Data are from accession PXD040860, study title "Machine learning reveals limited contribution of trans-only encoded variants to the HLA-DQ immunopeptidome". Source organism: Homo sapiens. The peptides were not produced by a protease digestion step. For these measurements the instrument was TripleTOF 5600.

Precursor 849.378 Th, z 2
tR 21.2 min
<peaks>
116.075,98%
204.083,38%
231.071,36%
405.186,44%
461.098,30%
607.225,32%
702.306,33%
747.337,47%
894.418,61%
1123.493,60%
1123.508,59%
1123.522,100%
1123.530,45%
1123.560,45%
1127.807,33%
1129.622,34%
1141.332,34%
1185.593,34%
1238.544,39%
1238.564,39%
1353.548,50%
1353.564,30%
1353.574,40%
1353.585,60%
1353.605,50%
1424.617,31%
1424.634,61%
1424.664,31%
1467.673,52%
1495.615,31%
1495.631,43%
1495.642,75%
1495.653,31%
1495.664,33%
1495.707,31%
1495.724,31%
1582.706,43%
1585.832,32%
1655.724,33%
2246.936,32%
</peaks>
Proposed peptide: DDTQFVRFDNDAASP
Estimated confidence: 0.98
Modifications: none; Intensity explained: 20%; Neutral mass: 1696.741 Da; Order not fixed by the main ion series: T3-Q4, V6-N10
Identified fragments:
607.225 b5
1238.544 b10
1238.564 y11
1353.574 b11
1424.617 b12
1467.673 y13
1495.642 b13
1582.706 b14